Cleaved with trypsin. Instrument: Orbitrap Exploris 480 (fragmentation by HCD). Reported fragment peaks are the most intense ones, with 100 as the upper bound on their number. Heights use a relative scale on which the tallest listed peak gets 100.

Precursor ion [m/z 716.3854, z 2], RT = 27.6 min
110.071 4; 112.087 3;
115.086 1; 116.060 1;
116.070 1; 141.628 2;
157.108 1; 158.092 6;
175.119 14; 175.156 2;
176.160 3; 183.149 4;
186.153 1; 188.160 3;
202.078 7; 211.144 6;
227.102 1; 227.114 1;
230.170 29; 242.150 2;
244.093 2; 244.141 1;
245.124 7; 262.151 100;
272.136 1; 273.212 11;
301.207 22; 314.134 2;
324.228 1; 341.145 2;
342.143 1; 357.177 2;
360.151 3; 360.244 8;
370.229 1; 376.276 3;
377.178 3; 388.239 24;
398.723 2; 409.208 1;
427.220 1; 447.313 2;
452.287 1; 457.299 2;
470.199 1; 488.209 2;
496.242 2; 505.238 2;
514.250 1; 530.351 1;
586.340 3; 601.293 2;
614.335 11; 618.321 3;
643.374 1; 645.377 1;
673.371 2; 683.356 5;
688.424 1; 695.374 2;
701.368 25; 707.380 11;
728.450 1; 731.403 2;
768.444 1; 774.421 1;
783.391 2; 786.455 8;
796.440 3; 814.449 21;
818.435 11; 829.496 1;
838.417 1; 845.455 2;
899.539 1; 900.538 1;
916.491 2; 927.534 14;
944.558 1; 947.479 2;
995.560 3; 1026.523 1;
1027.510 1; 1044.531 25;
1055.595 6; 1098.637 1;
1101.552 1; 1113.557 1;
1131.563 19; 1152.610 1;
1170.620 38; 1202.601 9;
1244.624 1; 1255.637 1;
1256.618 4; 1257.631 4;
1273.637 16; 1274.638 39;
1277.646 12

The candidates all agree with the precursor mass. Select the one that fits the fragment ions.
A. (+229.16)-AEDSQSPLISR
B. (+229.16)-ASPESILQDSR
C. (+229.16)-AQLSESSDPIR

B
Per candidate, the matched b and y ions number 6 for A, 18 for B and 5 for C.

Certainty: 99%
Annotated peaks:
112.087,R-NH3 immonium
157.108,y1-H2O
158.092,y1-NH3
175.119,y1
227.102,internal PE
230.170,intact tag
242.150,internal LQ
244.093,internal QD
244.141,y2-H2O
245.124,y2-NH3
262.151,y2
273.212,a1
301.207,b1
314.134,internal SPE
357.177,internal LQD
360.151,y3-NH3
360.244,a2
370.229,b2-H2O
377.178,y3
388.239,b2
427.220,internal PESI
457.299,a3
488.209,y4-NH3
505.238,y4
586.340,a4
601.293,y5-NH3
614.335,b4
618.321,y5
673.371,a5
683.356,b5-H2O
701.368,b5
707.380,precursor-H2O++
731.403,y6
786.455,a6
796.440,b6-H2O
814.449,b6
818.435,y7
899.539,a7
900.538,a7 isotope
927.534,b7
947.479,y8
1026.523,y9-H2O
1027.510,y9-NH3
1044.531,y9
1055.595,b8
1113.557,y10-H2O
1131.563,y10
1152.610,b9-H2O
1170.620,b9